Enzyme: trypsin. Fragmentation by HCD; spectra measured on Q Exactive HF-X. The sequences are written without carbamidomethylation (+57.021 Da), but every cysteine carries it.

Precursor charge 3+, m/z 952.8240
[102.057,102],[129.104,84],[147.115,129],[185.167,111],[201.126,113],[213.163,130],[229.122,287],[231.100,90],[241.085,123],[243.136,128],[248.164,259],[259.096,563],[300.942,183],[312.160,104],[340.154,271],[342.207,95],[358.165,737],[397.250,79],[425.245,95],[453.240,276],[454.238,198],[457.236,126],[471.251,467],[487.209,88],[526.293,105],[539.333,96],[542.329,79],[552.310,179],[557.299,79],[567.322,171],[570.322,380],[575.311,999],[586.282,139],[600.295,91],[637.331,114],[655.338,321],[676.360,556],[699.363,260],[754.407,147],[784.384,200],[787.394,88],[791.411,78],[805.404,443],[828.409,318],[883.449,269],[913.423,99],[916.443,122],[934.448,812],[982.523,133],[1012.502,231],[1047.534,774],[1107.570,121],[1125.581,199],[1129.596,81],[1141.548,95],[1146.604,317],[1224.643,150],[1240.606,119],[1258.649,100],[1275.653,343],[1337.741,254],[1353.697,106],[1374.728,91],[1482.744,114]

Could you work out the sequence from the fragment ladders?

Converting the precursor at m/z 952.8240 (3+) to neutral mass gives 2855.450 Da.

y series, C-terminal end first, starting from the mass of water plus a proton (19.018):
y1 147.115: +128.097 = K
y2 248.164: +101.049 = T
y(n) 575.311: +327.147 = an unresolved gap
y(n) 676.360: +101.049 = T
y(n) 805.404: +129.044 = E
y(n) 934.448: +129.044 = E
y(n) 1047.534: +113.086 = L/I
y(n) 1146.604: +99.070 = V
y(n) 1275.653: +129.049 = E
y(n) 1374.728: +99.075 = V
Remaining mass between the last y ion and MH+: 1481.73 = an unresolved gap

The b series goes from the N-terminus, and its starting value is a proton (1.007):
b2 259.096: +258.089 = a mass that would fit E + E
b3 358.165: +99.069 = V
b4 471.251: +113.086 = L/I
b5 570.322: +99.071 = V
b6 699.363: +129.041 = E
b7 828.409: +129.046 = E
b(n) 1125.581: +297.172 = an unresolved gap
b(n) 1224.643: +99.062 = V
b(n) 1353.697: +129.054 = E
b(n) 1482.744: +129.047 = E

So far the sequence reads {258.089}VLVEE{297.172}VEEVEVLEET{327.147}TK, with masses in place of the unread parts. Leu and Ile weigh the same, so both are written L.

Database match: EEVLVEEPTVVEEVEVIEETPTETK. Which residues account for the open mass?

- EE: calculated 258.085, observed 258.089
- PTV: calculated 297.169, observed 297.172
- PTE: calculated 327.143, observed 327.147
The peptide's calculated mass is 2855.406 Da.

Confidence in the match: 99%
Peak annotations:
102.057 → a1
129.104 → y1-H2O
147.115 → y1
185.167 → int(VL-CO)
201.126 → int(TV)
213.163 → int(VL)
229.122 → int(EV)
231.100 → a2
241.085 → b2-H2O
243.136 → int(IE)
248.164 → y2
259.096 → b2
340.154 → b3-H2O
342.207 → int(EVL)
358.165 → b3
397.250 → int(PTVV)
453.240 → b4-H2O
457.236 → int(VVEE)
471.251 → b4
487.209 → int(EEVE)
526.293 → int(PTVVE)
542.329 → a5
552.310 → b5-H2O
557.299 → y5-H2O
570.322 → b5
575.311 → y5
655.338 → int(PTVVEE)
676.360 → y6
699.363 → b6
787.394 → y7-H2O
805.404 → y7
828.409 → b7
916.443 → y8-H2O
934.448 → y8
1047.534 → y9
1107.570 → b10-H2O
1125.581 → b10
1146.604 → y10
1224.643 → b11
1275.653 → y11
1353.697 → b12
1374.728 → y12
1482.744 → b13